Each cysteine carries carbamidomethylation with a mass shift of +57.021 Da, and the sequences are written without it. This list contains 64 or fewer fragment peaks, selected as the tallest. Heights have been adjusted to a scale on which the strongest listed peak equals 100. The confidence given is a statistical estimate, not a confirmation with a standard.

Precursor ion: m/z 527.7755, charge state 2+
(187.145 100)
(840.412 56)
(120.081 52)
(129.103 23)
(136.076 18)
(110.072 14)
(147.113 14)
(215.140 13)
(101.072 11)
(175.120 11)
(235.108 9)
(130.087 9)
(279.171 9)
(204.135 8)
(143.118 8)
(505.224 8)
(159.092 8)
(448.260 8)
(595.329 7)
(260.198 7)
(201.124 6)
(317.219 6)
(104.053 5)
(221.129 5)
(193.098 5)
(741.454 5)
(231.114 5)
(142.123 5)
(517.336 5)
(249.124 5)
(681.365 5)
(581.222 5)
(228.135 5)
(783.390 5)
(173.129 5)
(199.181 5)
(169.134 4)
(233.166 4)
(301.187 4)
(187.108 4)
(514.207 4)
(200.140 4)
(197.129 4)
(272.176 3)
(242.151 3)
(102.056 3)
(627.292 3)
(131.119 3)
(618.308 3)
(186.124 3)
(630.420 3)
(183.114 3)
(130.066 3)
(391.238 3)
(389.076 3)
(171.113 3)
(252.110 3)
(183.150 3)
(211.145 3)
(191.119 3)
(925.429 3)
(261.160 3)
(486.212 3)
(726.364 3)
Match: TLGGMFGMLK - firm
PTMs: none | Formula: C47H79N11O12S2 | Theoretical neutral mass: 1053.5351 Da | Mass error: +1.3 ppm | Explained intensity: 57% | Backbone bonds with an ion: 8 of 9 | Source protein: Signal recognition particle receptor subunit alpha (SRPRA, P08240) | Neutral mass: 1053.536 Da | Order not shown by the fragments: T1-L2
Assignments: {"Imm-M": 104.053, "Imm-F": 120.081, "y1-H2O": 129.103, "y1-NH3": 130.087, "int. LG-CO": 143.118, "y1": 147.113, "int. LG": 171.113, "a2": 187.145, "b2-H2O": 197.129, "b2": 215.140, "int. LGG": 228.135, "y2": 260.198, "y3": 391.238, "y4": 448.260, "y5": 595.329, "y6": 726.364, "y7": 783.390, "y8": 840.412}

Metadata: Origin (species): Homo sapiens. Sample conditions: material: bladder tissue; method: LC-MS/MS, Q Exactive HF. Spectra were acquired by HCD fragmentation.